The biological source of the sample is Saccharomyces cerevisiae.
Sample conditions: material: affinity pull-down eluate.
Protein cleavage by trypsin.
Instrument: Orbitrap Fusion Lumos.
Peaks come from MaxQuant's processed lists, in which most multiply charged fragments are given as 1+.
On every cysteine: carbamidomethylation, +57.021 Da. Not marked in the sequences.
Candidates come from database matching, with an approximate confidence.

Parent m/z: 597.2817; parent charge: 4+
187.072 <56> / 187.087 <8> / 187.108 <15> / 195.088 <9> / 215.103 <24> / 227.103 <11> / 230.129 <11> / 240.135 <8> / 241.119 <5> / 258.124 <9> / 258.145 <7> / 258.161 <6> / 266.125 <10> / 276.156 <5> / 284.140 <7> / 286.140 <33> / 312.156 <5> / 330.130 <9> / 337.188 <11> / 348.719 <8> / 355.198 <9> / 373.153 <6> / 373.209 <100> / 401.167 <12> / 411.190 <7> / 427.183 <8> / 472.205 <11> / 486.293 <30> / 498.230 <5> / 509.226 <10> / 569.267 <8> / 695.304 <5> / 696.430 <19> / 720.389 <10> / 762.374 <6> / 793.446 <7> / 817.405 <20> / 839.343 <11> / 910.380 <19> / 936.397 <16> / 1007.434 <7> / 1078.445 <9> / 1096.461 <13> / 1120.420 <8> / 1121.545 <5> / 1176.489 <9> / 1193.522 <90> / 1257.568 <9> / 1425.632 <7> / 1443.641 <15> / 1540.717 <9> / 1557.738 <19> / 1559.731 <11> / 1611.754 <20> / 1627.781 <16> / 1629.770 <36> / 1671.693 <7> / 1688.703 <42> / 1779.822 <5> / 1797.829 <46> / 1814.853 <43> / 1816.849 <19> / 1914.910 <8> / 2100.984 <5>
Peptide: ADVDAVWAGWGHASENPLLPEK and an aluminium ion in place of three protons (+23.958 Da), position not fixed by the fragments
ID confidence: 0.40
Neutral mass: 2385.098 Da
Ions assigned:
mz,ion
187.072,b2
187.108,y3^2
195.088,internal GH
215.103,internal DV
227.103,internal PE
230.129,internal WA-28
258.124,internal WA
258.145,a3
266.125,internal GHA
276.156,y2
286.140,b3
330.130,internal DVD
348.719,y6^2
355.198,y3-18
373.209,y3
401.167,b4
472.205,b5
486.293,y4
696.430,y6
793.446,y7-17
1121.545,y10
1540.717,y14-18
1611.754,y15-18
1629.770,y15
1797.829,y16-18
1914.910,y17
2100.984,y19